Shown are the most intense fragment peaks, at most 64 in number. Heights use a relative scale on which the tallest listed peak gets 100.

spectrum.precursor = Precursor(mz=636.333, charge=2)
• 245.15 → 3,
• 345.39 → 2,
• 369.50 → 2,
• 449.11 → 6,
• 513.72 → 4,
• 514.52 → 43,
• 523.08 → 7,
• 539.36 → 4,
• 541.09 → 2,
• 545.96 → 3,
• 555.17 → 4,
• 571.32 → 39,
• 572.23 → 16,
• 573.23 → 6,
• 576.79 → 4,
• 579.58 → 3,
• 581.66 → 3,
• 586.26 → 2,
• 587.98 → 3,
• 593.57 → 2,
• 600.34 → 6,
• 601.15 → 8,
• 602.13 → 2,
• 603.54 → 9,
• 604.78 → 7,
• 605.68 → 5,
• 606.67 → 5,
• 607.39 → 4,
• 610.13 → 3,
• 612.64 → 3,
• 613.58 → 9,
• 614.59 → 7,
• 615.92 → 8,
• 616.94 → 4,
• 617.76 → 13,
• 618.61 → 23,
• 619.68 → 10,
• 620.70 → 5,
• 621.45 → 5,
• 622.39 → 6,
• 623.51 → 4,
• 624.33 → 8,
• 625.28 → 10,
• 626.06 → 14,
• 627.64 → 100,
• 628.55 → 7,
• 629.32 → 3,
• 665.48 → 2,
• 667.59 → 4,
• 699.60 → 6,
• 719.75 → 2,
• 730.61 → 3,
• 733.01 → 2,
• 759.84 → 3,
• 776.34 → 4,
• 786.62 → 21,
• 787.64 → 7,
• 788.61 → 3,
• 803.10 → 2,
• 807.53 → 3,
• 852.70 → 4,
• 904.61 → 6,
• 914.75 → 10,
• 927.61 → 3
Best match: EDIQSKPEAVR
Match confidence: 99%
Matched intensity: 47%; Bond coverage: 6 of 10; Observed mass: 1270.651 Da; Order not fixed by the main ion series: E1-D2, P7-E8, A9-R11
Fragment matches: 345.39 (y3), 571.32 (y5), 699.60 (y6), 786.62 (y7), 914.75 (y8), 514.52 (y9++), 245.15 (b2), 927.61 (b8), 627.64 (parent-H2O++), 572.23 (y5 isotope), 787.64 (y7 isotope)

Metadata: The analysed material came from Selaginella moellendorffii. Sample details: run type: fraction series; material: green tissue; extract: native protein extract, size exclusion chromatography; fraction: SEC fraction 05. The digesting enzyme was trypsin. Instrument: Orbitrap Fusion Lumos. Fragment masses are of low resolution, good to about 0.5 m/z.